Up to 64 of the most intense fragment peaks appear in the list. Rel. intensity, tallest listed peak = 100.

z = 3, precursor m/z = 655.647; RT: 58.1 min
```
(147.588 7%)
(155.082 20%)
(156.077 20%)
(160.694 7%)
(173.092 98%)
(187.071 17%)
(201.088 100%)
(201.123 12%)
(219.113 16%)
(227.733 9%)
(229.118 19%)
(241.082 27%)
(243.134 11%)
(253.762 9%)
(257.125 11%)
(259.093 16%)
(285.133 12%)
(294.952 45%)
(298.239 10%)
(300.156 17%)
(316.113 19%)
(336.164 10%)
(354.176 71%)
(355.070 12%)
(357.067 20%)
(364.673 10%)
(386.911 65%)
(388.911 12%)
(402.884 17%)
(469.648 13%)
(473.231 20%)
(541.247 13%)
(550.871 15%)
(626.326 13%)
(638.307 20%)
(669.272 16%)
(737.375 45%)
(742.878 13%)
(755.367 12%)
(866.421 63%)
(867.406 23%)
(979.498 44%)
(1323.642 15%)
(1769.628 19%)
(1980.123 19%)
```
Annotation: 156.077 (y1), 257.125 (y2), 354.176 (y3), 638.307 (y5), 737.375 (y6), 866.421 (y7), 979.498 (y8), 201.088 (b2), 336.164 (y3-H2O), 473.231 (y4-H2O), 669.272 (b6-H2O), 173.092 (a2), 187.071 (internal-DA), 201.123 (internal-LD-CO), 229.118 (internal-LD), 241.082 (internal-EE-H2O), 243.134 (internal-EL), 259.093 (internal-EE), 285.133 (internal-FH), 300.156 (internal-LDA), 316.113 (internal-DAE)
Proposed sequence: AEEELDAEVLEVFHPTH
P(correct): 99%
Other candidates: none close
Modified residues: none | Explained intensity: 62% | Cleavages seen: 8 of 16 | Source protein: Nucleotide exchange factor SIL1 (SIL1, Q9H173) | Organism: Homo sapiens | Order not fixed by the main ion series: A1-E2, E3-V9, F13-H14

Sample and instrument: Source species: Homo sapiens. Fragmentation type: HCD.